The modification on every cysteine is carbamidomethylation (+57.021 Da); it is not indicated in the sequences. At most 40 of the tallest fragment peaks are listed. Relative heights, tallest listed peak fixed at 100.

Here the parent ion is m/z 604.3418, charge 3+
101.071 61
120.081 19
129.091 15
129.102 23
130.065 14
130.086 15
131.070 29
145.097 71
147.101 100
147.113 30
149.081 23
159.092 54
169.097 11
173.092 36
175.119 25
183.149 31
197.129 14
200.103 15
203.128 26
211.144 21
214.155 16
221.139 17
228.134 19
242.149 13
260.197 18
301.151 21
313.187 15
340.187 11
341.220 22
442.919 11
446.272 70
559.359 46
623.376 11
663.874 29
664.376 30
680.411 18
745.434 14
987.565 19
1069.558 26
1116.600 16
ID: TAQLAPLEGGHIYSILK (prob. 99%)
PTMs: none
Formula: C83H135N21O24
Calculated monoisotopic mass: 1809.9989 Da
Precursor error: +2.6 ppm
Neutral mass: 1810.004 Da
Order not fixed by the main ion series: T1-A2, L4-A5, P6-L7, G9-I12, Y13-I15
Assignments:
101.07 → imm. Q
129.10 → y1-H2O
130.09 → y1-NH3
145.10 → a2
147.11 → y1
173.09 → b2
260.20 → y2
301.15 → b3
313.19 → int(AQL)
340.19 → int(PLE)
623.38 → y5
663.87 → y12^2
664.38 → y12^2 13C
987.57 → y9
1116.60 → y10
Probable co-eluting peptide: LVRPVDTSSNWLSALR, 3+, precursor 605.34. Ions: y1 175.12, y4 446.27, y5 559.36, b6 680.41, y6 745.43, b10 1069.56

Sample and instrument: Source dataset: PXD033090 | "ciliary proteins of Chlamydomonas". The origin of the sample is Chlamydomonas reinhardtii. Sample conditions: strain: 21gr (CC-1690, mt+); genotype: wild type; material: cilia. Protein digestion was performed with trypsin. Acquired on Q Exactive HF with HCD.